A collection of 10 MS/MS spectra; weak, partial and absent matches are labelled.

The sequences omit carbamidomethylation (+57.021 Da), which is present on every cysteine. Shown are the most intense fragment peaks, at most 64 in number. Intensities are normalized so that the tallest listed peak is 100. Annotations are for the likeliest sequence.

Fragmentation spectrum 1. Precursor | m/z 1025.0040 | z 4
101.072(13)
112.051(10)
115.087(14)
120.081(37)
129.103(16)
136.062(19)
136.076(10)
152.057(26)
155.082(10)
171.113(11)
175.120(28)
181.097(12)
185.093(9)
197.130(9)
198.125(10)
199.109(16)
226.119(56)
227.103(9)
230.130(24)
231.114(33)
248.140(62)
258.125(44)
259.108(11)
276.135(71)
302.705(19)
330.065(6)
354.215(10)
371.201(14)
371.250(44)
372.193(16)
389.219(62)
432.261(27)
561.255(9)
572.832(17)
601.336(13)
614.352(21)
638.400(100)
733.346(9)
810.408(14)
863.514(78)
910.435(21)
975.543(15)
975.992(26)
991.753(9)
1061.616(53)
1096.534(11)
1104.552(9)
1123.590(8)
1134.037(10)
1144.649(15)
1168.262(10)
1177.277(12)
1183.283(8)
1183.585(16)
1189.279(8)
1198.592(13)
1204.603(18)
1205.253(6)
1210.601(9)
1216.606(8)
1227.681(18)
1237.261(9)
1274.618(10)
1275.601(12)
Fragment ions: 175.120 [y1]; 638.400 [y6]; 863.514 [y8]; 432.261 [y8++]; 1061.616 [y10]; 1204.603 [y34+++]; 1274.618 [y36+++]; 276.135 [b2]; 389.219 [b3]; 1104.552 [b20++]; 1183.585 [b22++]; 1205.253 [b34+++]; 354.215 [y3-NH3]; 1144.649 [y11-H3PO4]; 572.832 [y11-H3PO4++]; 258.125 [b2-H2O]; 259.108 [b2-NH3]; 372.193 [b3-NH3]; 1210.601 [b23-NH3++]; 101.072 [a1]; 248.140 [a2]; 155.082 [internal PG]; 171.113 [internal AV]; 181.097 [internal PT-H2O]; 197.130 [internal PV]; 198.125 [internal PQ-CO]; 199.109 [internal PT]; 226.119 [internal PQ]; 227.103 [internal PE]; 120.081 [Imm-F]
Call: QFLPESAAQTRPAGQQRPEDSAAM(+15.99)AVTT(+79.97)PTPQPGLPVR
Confidence: strong, 85%
Alternative assignments: something else (very weak, 15%)
Modifications: oxidation on M24 and phosphorylation on T28
Error: +0.8 ppm

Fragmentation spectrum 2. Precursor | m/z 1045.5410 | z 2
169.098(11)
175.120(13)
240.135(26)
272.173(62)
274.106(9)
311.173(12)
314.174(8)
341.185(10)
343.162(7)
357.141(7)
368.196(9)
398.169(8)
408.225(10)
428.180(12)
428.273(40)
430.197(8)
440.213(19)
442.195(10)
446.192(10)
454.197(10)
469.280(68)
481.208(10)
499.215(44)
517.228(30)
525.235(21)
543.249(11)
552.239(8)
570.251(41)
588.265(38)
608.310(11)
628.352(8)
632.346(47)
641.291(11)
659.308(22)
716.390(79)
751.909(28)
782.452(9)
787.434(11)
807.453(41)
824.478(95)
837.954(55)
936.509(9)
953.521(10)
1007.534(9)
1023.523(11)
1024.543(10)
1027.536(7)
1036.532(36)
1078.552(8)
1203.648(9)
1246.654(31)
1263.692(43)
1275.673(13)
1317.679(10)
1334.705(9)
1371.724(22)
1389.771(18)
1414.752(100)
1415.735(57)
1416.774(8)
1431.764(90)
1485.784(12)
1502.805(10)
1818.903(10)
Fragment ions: 175.120 [y1]; 272.173 [y2]; 428.273 [y3]; 628.352 [y5]; 824.478 [y7]; 953.521 [y8]; 1024.543 [y9]; 1263.692 [y12]; 632.346 [y12++]; 1334.705 [y13]; 1431.764 [y14]; 716.390 [y14++]; 1502.805 [y15]; 751.909 [y15++]; 787.434 [y16++]; 837.954 [y17++]; 517.228 [b6]; 588.265 [b7]; 659.308 [b8]; 1818.903 [b20]; 807.453 [y7-NH3]; 1007.534 [y9-NH3]; 1246.654 [y12-NH3]; 1317.679 [y13-NH3]; 1414.752 [y14-NH3]; 1485.784 [y15-NH3]; 398.169 [b5-H2O]; 499.215 [b6-H2O]; 570.251 [b7-H2O]; 641.291 [b8-H2O]; 1036.532 [prec-H2O++]; 169.098 [internal AP]; 240.135 [internal AAP]; 274.106 [internal SGE]; 311.173 [internal AAPA]; 341.185 [internal TAAP]; 343.162 [internal AAAE]; 408.225 [internal PAPAA]; 440.213 [internal PAAAE]
Call: AASGETAAPAPAAAEPVAERPR
Confidence: very strong, 99%
Alternative assignments: none in contention
Modifications: none
Error: +5.8 ppm

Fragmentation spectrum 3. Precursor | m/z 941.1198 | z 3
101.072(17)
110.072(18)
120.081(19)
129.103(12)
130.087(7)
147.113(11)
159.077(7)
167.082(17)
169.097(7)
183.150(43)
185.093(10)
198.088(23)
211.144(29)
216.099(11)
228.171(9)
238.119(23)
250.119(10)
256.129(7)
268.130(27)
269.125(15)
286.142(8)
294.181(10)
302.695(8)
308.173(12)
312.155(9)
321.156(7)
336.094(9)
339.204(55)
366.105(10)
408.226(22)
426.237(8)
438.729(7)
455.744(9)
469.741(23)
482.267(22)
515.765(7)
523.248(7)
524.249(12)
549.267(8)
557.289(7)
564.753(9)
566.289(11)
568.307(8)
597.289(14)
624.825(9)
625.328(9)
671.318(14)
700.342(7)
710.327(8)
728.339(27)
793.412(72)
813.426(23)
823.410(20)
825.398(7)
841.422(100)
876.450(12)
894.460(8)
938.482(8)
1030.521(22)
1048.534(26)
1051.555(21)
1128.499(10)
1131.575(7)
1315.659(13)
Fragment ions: 147.113 [y1]; 294.181 [y2]; 482.267 [y4]; 597.289 [y5]; 793.412 [y7]; 1128.499 [y10]; 564.753 [y10++]; 308.173 [b3]; 524.249 [b5]; 671.318 [b6]; 728.339 [b7]; 841.422 [b8]; 938.482 [b9]; 469.741 [b9++]; 1051.555 [b10]; 129.103 [y1-H2O]; 130.087 [y1-NH3]; 876.450 [y8-H3PO4]; 438.729 [y8-H3PO4++]; 1030.521 [y10-H3PO4]; 515.765 [y10-H3PO4++]; 1131.575 [y11-H3PO4]; 566.289 [y11-H3PO4++]; 1315.659 [y13-H3PO4]; 710.327 [b7-H2O]; 823.410 [b8-H2O]; 624.825 [b12-H2O++]; 700.342 [a7]; 813.426 [a8]; 159.077 [internal SA]; 167.082 [internal PS-H2O]; 169.097 [internal AP]; 183.150 [internal LP-CO]; 185.093 [internal PS]; 198.088 [internal QS-H2O]; 211.144 [internal LP]; 216.099 [internal QS]; 238.119 [internal APS-H2O]; 256.129 [internal APS]; 268.130 [internal PST-H2O]; 286.142 [internal PST]; 312.155 [internal PVD]; 336.094 [internal PGT(+79.97)]; 339.204 [internal PIQ]; 426.237 [internal PIQS]; 568.307 [internal PIQSAA]; 101.072 [Imm-Q]; 110.072 [Imm-H]; 120.081 [Imm-F]; 625.328 [b12-H2O++ 13C]
Call: LGHSEFGLPIQSAAPSTPGT(+79.97)PVDSTFK
Confidence: strong, 90%
Alternative assignments: LGHSEFGLPIQSAAPST(+79.97)PGTPVDSTFK (very weak, 5%)
Modifications: phosphorylation on T20
Error: +0.2 ppm

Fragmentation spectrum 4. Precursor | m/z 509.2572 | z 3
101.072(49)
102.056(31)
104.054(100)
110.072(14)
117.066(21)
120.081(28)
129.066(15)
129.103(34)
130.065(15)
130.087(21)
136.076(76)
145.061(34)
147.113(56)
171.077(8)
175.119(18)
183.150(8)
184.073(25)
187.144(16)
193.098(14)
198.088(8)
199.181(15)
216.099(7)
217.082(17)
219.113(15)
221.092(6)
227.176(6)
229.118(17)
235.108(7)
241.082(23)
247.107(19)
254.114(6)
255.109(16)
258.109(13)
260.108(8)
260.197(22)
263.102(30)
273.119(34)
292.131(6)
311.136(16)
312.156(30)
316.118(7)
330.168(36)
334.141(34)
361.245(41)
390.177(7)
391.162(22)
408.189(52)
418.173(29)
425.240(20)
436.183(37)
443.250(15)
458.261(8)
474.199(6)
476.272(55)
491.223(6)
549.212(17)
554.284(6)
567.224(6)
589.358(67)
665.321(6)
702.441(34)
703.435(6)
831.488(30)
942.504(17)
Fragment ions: 147.113 [y1]; 260.197 [y2]; 361.245 [y3]; 476.272 [y4]; 589.358 [y5]; 702.441 [y6]; 831.488 [y7]; 145.061 [b2]; 216.099 [b3]; 273.119 [b4]; 436.183 [b5]; 567.224 [b6]; 129.103 [y1-H2O]; 130.087 [y1-NH3]; 458.261 [y4-H2O]; 198.088 [b3-H2O]; 255.109 [b4-H2O]; 418.173 [b5-H2O]; 549.212 [b6-H2O]; 117.066 [a2]; 408.189 [a5]; 129.066 [internal GA]; 193.098 [internal GY-CO]; 199.181 [internal LL-CO]; 217.082 [internal DT]; 221.092 [internal GY]; 227.176 [internal LL]; 229.118 [internal LD]; 258.109 [internal QE]; 260.108 [internal MQ]; 292.131 [internal AGY]; 312.156 [internal LDT-H2O]; 330.168 [internal LDT]; 443.250 [internal LLDT]; 101.072 [Imm-Q]; 102.056 [Imm-E]; 104.054 [Imm-M]; 136.076 [Imm-Y]
Call: SGAGYMQELLDTIK
Confidence: very strong, 99%
Alternative assignments: none in contention
Modifications: none
Error: +0.2 ppm

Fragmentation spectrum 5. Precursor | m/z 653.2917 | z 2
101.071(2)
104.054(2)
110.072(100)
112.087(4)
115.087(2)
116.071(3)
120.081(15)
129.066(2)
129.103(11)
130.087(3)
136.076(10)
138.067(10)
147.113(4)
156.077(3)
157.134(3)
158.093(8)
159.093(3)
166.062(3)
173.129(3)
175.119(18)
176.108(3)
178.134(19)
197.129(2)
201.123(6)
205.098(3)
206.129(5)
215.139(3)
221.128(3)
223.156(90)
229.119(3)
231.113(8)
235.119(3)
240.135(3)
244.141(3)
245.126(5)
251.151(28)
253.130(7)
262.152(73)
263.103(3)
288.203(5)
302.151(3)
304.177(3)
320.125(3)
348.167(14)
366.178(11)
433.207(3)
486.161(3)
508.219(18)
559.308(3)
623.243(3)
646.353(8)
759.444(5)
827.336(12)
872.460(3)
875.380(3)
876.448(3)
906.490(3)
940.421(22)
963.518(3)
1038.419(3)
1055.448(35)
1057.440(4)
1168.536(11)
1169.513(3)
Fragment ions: 175.119 [y1]; 262.152 [y2]; 508.219 [y4]; 623.243 [y5]; 827.336 [y7]; 940.421 [y8]; 1055.448 [y9]; 1168.536 [y10]; 251.151 [b2]; 366.178 [b3]; 158.093 [y1-NH3]; 244.141 [y2-H2O]; 245.126 [y2-NH3]; 1038.419 [y9-NH3]; 348.167 [b3-H2O]; 223.156 [a2]; 201.123 [internal ID-CO]; 205.098 [internal GF]; 229.119 [internal ID]; 263.103 [internal FD]; 320.125 [internal GFD]; 433.207 [internal DLGF]; 104.054 [Imm-M]; 110.072 [Imm-H]; 112.087 [Imm-R-NH3]; 120.081 [Imm-F]
Call: HIDLGFDMDSR
Confidence: strong, 90%
Alternative assignments: none in contention
Modifications: none
Error: -10.0 ppm

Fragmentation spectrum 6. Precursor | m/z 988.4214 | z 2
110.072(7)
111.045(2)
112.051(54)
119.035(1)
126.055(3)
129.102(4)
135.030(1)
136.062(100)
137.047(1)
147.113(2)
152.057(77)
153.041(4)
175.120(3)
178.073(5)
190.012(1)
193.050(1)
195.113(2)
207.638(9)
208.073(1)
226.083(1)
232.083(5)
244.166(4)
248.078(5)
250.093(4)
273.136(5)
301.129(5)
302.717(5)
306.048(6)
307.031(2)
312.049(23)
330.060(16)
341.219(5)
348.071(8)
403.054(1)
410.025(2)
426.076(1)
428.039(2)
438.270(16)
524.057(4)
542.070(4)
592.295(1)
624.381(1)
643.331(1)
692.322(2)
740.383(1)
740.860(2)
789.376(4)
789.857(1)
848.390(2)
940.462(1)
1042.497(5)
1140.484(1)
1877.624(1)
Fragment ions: 147.113 [y1]; 244.166 [y2]; 341.219 [y3]; 438.270 [y4]; 301.129 [b2]; 592.295 [b5]; 129.102 [y1-H2O]; 692.322 [y14-H3PO4++]; 789.376 [y16-H3PO4++]; 273.136 [a2]; 110.072 [Imm-H]
Call: HYPPPPQS(+79.97)AGSSAT(+79.97)PPPK
Confidence: weak, 40%
Alternative assignments: HYPPPPQSAGSS(+79.97)AT(+79.97)PPPK (very weak, 15%); HYPPPPQSAGS(+79.97)SAT(+79.97)PPPK (very weak, 15%); HYPPPPQS(+79.97)AGSS(+79.97)ATPPPK (very weak, 10%); something else (very weak, 20%)

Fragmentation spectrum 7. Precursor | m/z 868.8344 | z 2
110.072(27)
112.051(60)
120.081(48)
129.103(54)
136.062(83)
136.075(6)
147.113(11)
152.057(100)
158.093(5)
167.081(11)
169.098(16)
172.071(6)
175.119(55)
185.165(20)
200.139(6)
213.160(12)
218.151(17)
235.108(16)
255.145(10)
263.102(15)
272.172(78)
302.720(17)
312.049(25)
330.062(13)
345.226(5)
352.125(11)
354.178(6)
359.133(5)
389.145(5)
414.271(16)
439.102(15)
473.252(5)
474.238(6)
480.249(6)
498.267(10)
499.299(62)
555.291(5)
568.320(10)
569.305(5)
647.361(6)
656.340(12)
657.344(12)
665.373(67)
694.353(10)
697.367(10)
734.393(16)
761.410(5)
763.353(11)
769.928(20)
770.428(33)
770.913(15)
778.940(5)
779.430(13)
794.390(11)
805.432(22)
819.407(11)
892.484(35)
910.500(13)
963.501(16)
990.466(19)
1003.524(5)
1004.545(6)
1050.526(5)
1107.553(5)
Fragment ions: 175.119 [y1]; 345.226 [y3]; 499.299 [y5]; 763.353 [y7]; 263.102 [b2]; 158.093 [y1-NH3]; 568.320 [y6-H3PO4]; 665.373 [y7-H3PO4]; 235.108 [a2]; 120.081 [Imm-F]
Call: FDGNGSAS(+79.97)ASPS(+79.97)PGGIR
Confidence: weak, 40%
Alternative assignments: FDGNGSASAS(+79.97)PS(+79.97)PGGIR (very weak, 25%); FDGNGS(+79.97)ASASPS(+79.97)PGGIR (very weak, 20%)

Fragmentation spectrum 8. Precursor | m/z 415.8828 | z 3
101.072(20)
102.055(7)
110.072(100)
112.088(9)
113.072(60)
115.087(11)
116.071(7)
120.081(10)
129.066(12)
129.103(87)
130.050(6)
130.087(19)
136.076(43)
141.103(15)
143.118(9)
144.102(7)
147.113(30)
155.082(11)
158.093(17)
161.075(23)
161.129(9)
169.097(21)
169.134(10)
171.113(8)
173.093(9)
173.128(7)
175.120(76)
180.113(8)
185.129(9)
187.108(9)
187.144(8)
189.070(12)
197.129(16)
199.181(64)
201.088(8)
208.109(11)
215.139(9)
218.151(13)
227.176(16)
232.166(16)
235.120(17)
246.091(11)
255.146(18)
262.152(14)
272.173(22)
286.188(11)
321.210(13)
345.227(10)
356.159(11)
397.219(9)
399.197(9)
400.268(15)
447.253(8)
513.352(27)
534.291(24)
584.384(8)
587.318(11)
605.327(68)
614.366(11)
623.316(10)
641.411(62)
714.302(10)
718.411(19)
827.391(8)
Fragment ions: 175.120 [y1]; 262.152 [y2]; 827.391 [y7]; 235.120 [b2]; 158.093 [y1-NH3]; 623.316 [prec++]; 102.055 [Imm-E]; 110.072 [Imm-H]; 112.088 [Imm-R-NH3]
Call: HPALLGEHESR
Confidence: strong, 90%
Alternative assignments: none in contention
Modifications: none
Error: +0.3 ppm

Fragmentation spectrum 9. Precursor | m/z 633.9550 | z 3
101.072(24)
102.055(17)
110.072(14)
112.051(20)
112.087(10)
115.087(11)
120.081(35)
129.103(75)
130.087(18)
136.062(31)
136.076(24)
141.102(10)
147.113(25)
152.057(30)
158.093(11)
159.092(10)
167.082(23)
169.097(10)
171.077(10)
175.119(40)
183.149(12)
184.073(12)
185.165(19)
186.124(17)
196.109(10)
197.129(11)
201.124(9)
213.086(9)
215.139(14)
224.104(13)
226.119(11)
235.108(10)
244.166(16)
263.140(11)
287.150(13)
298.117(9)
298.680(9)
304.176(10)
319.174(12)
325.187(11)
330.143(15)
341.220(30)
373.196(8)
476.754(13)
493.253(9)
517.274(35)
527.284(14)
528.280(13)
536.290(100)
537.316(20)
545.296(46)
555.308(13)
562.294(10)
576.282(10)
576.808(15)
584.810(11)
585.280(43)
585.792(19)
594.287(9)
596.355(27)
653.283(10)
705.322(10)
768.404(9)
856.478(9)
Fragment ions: 175.119 [y1]; 319.174 [y3]; 562.294 [y6]; 528.280 [y11++]; 576.808 [y12++]; 158.093 [y1-NH3]; 112.087 [Imm-R-NH3]
Call: S(+79.97)RTRS(+79.97)PPPLADAATGSR
Confidence: weak, 60%
Alternative assignments: SRT(+79.97)RS(+79.97)PPPLADAATGSR (very weak, 20%); S(+79.97)RT(+79.97)RSPPPLADAATGSR (very weak, 10%)

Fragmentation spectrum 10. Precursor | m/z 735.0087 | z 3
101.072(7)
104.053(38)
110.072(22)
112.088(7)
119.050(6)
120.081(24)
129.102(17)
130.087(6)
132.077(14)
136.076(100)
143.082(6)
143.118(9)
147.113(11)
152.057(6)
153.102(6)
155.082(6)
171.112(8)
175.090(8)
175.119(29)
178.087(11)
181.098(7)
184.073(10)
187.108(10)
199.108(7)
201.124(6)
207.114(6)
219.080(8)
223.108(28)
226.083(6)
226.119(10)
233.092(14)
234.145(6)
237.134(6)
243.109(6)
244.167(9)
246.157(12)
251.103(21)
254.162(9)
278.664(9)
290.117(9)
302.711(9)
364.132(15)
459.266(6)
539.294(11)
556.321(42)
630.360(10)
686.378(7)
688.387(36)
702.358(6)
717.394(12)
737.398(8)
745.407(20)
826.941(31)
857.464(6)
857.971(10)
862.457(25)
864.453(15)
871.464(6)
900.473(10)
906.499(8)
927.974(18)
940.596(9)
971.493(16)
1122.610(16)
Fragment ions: 175.119 [y1]; 459.266 [y4]; 556.321 [y5]; 278.664 [y5++]; 857.464 [y8]; 251.103 [b2]; 539.294 [y5-NH3]; 1122.610 [y11-H3PO4]; 688.387 [y13-H3PO4++]; 745.407 [y14-H3PO4++]; 826.941 [y15-H3PO4++]; 862.457 [y16-H3PO4++]; 927.974 [y17-H3PO4++]; 971.493 [y18-H3PO4++]; 233.092 [b2-H2O]; 364.132 [b3-H2O]; 223.108 [a2]; 702.358 [prec-H3PO4+++]; 143.118 [internal AV-CO]; 155.082 [internal PG]; 171.112 [internal AV]; 219.080 [internal SM]; 254.162 [internal PR]; 290.117 [internal SMA]; 104.053 [Imm-M]; 112.088 [Imm-R-NH3]; 136.076 [Imm-Y]
Call: YSMAYNPRPVS(+79.97)MAVPGLNR
Confidence: very strong, 99%
Alternative assignments: none in contention
Modifications: phosphorylation on S11
Error: -3.3 ppm

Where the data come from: The sample was prepared from Neurospora crassa. Digestion was done with trypsin. Recorded on Q Exactive.